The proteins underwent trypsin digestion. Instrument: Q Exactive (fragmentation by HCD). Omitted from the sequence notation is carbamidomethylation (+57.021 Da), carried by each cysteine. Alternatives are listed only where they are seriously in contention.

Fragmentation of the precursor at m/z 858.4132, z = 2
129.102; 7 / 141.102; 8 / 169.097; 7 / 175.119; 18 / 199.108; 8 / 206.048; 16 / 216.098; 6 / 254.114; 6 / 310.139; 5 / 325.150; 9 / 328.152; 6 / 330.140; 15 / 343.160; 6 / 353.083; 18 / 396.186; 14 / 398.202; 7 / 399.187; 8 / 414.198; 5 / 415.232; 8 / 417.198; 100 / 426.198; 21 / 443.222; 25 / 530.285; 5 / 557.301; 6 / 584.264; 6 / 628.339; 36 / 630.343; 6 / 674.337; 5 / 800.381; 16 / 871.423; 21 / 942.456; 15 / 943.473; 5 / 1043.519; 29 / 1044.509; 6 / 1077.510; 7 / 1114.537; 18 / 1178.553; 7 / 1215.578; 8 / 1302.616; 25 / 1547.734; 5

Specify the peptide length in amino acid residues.
Number of residues: 19.

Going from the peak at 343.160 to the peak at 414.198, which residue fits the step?
The distance between the peaks is 71.038, which fits the residue mass of alanine (A), 71.037.

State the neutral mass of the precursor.
In daltons, 1714.812, from (m/z − 1.00728) × 2.

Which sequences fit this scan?
APSSASTATAAGDAPAVDR, probability 99%

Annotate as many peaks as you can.
628.339 y6 | 1043.519 y11 | 443.222 y4-NH3 | 1302.616 y14 | 871.423 y9 | 175.119 y1 | 1114.537 y12 | 800.381 y8 | 942.456 y10 | 396.186 b5-H2O | 325.150 b4-H2O | 141.102 a2 | 1215.578 y13 | 169.097 b2 | 584.264 b7-H2O | 343.160 b4 | 557.301 y5 | 1547.734 y17 | 414.198 b5

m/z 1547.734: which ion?
The peak at m/z 1547.734 is y17: the last 17 residues (SSASTATAAGDAPAVDR), charge 1+.

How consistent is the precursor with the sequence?
Theory gives m/z 858.4134; the error is then -0.2 ppm.

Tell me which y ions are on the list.
y1, y5, y6, y8, y9, y10, y11, y12, y13, y14 and y17.